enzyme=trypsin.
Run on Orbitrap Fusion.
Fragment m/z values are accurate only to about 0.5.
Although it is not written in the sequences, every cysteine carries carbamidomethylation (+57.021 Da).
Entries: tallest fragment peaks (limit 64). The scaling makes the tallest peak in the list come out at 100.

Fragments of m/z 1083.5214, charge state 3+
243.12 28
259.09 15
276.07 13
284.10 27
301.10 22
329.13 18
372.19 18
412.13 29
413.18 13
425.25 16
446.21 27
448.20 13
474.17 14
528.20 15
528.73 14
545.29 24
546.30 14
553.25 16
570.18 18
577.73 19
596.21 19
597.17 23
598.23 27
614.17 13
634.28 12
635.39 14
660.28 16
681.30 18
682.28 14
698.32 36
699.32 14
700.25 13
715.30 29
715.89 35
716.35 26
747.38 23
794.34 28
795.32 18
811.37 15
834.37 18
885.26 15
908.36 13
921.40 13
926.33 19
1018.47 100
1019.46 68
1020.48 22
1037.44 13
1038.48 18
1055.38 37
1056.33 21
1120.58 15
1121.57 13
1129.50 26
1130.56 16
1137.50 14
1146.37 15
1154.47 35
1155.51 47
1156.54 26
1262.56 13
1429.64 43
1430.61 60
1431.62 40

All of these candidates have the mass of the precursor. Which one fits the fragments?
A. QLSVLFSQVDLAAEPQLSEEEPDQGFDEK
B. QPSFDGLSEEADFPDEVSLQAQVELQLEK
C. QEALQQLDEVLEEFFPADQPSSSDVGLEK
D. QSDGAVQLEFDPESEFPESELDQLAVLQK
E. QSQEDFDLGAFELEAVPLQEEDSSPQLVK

The answer is C. The number of matched b and y ions is 3 for A, 2 for B, 18 for C, 2 for D and 2 for E.

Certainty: 0.99
Interpreted peaks:
* 259.09 = y2-NH3+
* 276.07 = y2+
* 301.10 = a3+
* 329.13 = b3+
* 372.19 = y3-NH3+
* 446.21 = y4+
* 528.20 = y5-NH3+ or b9++
* 545.29 = y5+
* 553.25 = b5-NH3+
* 570.18 = b5+
* 660.28 = y6+
* 681.30 = b6-NH3+
* 698.32 = b6+
* 699.32 = b6+ M+1
* 715.30 = y14++
* 747.38 = y7+
* 794.34 = b7-NH3+
* 795.32 = b7-NH3+ M+1
* 811.37 = b7+
* 834.37 = y8+
* 908.36 = b8-H2O+
* 921.40 = y9+
* 926.33 = b8+
* 1018.47 = y10+
* 1019.46 = y10+ M+1
* 1037.44 = b9-H2O+
* 1038.48 = b9-NH3+
* 1055.38 = b9+
* 1056.33 = b9+ M+1
* 1129.50 = y11-NH3+
* 1130.56 = y11-NH3+ M+1
* 1137.50 = b10-NH3+
* 1154.47 = b10+
* 1155.51 = b20-H2O++
* 1429.64 = y14+
* 1430.61 = b26++